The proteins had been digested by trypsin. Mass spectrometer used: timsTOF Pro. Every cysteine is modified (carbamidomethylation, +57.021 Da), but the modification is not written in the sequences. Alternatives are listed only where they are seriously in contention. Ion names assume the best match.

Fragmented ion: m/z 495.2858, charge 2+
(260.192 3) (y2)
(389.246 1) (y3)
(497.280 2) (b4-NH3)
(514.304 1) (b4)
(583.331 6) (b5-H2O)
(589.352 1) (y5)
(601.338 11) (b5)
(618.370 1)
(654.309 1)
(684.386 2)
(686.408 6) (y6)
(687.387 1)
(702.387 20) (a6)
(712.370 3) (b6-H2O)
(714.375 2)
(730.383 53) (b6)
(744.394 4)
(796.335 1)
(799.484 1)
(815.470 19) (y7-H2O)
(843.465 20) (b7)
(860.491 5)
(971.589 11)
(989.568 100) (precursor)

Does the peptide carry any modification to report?
None to report.

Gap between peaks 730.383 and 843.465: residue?
The two peaks differ by 113.082; this matches leucine or isoleucine (L/I), residue mass 113.084.

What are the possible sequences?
{"RFPLSELK": "very high"}

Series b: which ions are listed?
b4, b5, b6 and b7.

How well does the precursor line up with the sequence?
By calculation the m/z is 495.2926, which means an error of -13.6 ppm.

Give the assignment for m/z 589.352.
The signal at m/z 589.352 is annotated y5: the last 5 residues (LSELK), charge 1+.

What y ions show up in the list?
y2, y3, y5 and y6.